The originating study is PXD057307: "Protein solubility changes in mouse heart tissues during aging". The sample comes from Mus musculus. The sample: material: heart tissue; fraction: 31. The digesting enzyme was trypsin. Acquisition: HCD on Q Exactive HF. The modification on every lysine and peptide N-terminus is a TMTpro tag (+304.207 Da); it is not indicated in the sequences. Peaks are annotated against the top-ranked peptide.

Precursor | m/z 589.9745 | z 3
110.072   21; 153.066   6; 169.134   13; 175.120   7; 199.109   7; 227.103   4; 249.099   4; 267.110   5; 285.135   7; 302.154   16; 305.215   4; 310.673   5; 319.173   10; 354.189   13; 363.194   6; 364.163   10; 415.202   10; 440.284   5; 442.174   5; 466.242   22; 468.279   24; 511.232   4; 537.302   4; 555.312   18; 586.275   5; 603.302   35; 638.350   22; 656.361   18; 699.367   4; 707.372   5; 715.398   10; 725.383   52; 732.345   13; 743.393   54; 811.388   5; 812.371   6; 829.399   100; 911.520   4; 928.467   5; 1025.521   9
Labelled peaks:
- imm. H, 110.072
- y1, 175.120
- internal PE-CO, 199.109
- internal PE, 227.103
- internal EH-H2O, 249.099
- internal EH, 267.110
- internal HF, 285.135
- y5 2+, 302.154
- cleaved tag, 305.215
- y3, 319.173
- internal PEH, 364.163
- y7 2+, 415.202
- a1, 440.284
- y4, 466.242
- b1, 468.279
- internal PEHF, 511.232
- b2-H2O, 537.302
- b2, 555.312
- y5-NH3, 586.275
- y5, 603.302
- b3-H2O, 638.350
- b3, 656.361
- a4, 715.398
- y6, 732.345
- b4, 743.393
- y7-H2O, 811.388
- y7-NH3, 812.371
- y7, 829.399
- y8, 928.467
- y9, 1025.521
ID: YSTSPVPEHFGSR
Est. probability: 0.99
Chemical formula: C73[13C]7H119N19[15N]2O24
Error: +5.9 ppm
Intensity explained: 80%
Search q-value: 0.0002
Source protein: RelA-associated inhibitor (Ppp1r13l, Q5I1X5)
Position in protein: 70-82
Taxon: Mus musculus
Residues whose order the peaks leave open: G11-S12